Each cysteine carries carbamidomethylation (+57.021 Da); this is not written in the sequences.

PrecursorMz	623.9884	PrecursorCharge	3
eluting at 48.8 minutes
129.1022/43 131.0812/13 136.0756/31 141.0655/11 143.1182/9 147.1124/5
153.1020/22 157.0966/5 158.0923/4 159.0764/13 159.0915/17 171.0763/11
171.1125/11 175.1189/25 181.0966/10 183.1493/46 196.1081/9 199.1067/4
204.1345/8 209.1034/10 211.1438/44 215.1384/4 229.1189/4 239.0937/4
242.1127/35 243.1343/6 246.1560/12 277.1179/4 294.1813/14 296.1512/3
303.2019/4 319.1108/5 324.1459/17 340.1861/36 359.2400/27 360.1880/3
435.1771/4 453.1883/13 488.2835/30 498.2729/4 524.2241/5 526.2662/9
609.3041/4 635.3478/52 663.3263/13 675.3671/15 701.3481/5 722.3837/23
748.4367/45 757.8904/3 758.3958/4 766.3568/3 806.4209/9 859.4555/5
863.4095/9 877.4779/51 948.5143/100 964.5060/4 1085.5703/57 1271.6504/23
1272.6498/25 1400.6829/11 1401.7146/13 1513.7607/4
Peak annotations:
175.1189	y1+ +R
246.1560	y2+ +A
359.2400	y3+ +L
488.2835	y4+ +E
635.3478	y5+ +F
748.4367	y6+ +L
877.4779	y7+ +E
948.5143	y8+ +A
1085.5703	y9+ +H
1271.6504	y10+ +W
1400.6829	y11+ +E
159.0764	b2+ +AS
158.0923	y1-NH3+
141.0655	b2-H2O+
242.1127	b3-H2O+
609.3041	b11-H2O++
131.0812	a2+
171.1125	internal-TP-CO
181.0966	internal-TP-H2O
183.1493	internal-PL-CO
199.1067	internal-TP
209.1034	internal-HA
211.1438	internal-PL
215.1384	internal-LE-CO
243.1343	internal-LE
277.1179	internal-FE
296.1512	internal-WH-CO
324.1459	internal-WH
340.1861	internal-PLE
435.1771	internal-EWH-H2O
453.1883	internal-EWH
524.2241	internal-EWHA
526.2662	internal-PLEW
663.3263	internal-PLEWH
159.0915	W immonium
1272.6498	y10+ isotope
Candidate: ASTPLEWHAELFELAR
Estimated confidence: 99%
Formula: C86H128N22O25
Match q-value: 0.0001
From protein: Pseudaminic acid synthase (pseI, O24980)
Residues: 75-90
Measured neutral mass: 1868.943 Da

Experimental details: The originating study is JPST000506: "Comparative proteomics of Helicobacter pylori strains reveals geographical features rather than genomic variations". Conditions of this sample: organism: Helicobacter pylori. For digestion, trypsin was used.